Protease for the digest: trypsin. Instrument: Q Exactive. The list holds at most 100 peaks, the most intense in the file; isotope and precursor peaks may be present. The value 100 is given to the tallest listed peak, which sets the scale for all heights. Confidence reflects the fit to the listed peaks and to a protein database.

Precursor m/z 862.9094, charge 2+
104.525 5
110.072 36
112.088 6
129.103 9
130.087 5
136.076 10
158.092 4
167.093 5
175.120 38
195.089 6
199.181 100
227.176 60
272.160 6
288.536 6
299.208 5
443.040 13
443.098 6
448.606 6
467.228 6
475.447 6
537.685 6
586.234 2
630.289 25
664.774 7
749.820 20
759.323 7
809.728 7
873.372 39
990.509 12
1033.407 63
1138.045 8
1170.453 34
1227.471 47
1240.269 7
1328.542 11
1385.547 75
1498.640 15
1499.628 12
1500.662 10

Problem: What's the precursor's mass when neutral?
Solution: The expression (m/z − 1.00728) × 2 evaluates to 1723.804 Da.

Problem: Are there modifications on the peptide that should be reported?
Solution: The answer is yes: carbamidomethylation on C8.

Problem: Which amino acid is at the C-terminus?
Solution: R, arginine.

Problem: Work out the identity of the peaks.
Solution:
m/z 175.12: y1+ +R
m/z 467.23: y3+ +YE
m/z 630.29: y4+ +Y
m/z 759.32: y5+ +E
m/z 873.37: y6+ +N
m/z 1033.41: y7+ +C(+57.02)
m/z 1170.45: y8+ +H
m/z 1227.47: y9+ +G
m/z 1328.54: y10+ +T
m/z 664.77: y10++
m/z 1385.55: y11+ +G
m/z 1498.64: y12+ +I
m/z 749.82: y12++
m/z 227.18: b2+ +II
m/z 158.09: y1-NH3+
m/z 199.18: a2+
m/z 167.09: int. GH-CO
m/z 195.09: int. GH
m/z 272.16: int. IGT
m/z 110.07: H immonium
m/z 112.09: R-NH3 immonium
m/z 136.08: Y immonium

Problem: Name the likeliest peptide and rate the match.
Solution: IIIGTGHC(+57.02)NEYYER
Certainty: 99%

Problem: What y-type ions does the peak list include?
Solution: y1, y3, y4, y5, y6, y7, y8, y9, y10, y11 and y12.